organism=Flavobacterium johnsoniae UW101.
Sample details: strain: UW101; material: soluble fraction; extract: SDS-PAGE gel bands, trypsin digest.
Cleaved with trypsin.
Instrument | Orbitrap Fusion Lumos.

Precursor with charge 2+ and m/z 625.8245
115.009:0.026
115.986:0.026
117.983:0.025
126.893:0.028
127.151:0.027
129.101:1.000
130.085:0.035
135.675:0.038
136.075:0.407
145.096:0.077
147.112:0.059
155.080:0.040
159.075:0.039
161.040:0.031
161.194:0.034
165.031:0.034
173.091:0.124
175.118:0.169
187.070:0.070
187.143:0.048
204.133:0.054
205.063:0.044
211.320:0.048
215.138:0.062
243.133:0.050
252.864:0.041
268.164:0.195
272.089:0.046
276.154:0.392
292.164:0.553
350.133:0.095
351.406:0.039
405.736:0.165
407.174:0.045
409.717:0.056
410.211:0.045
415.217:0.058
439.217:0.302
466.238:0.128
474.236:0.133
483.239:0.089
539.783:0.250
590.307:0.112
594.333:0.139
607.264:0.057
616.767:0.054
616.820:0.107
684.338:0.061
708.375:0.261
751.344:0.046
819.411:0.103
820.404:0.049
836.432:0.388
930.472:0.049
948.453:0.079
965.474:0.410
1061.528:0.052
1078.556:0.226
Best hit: ATLEQNKYQR (0.99)
PTMs: none | Matched intensity: 58% | Backbone bonds with an ion: 8 of 9 | From protein: DUF4407 domain-containing protein (Fjoh_1369, A5FK71) | Position in protein: 306-315 | Protein's organism: Flavobacterium johnsoniae | Measured neutral mass: 1249.634 Da | Order taken from the database: Y8-Q9
Peak assignments: Y immonium 136.075; a2 145.096; b2-H2O 155.080; b2 173.091; y1 175.118; int. TL-CO 187.143; int. TL 215.138; int. LE 243.133; b3-H2O 268.164; int. KY 292.164; y6-NH3^2+ 410.211; b4 415.217; y3 466.238; y7-H2O^2+ 474.236; y7^2+ 483.239; y8^2+ 539.783; y9^2+ 590.307; y4 594.333; parent-H2O^2+ 616.820; y5 708.375; y6-NH3 819.411; y6 836.432; y7-NH3 948.453; y7 965.474; y8-NH3 1061.528; y8 1078.556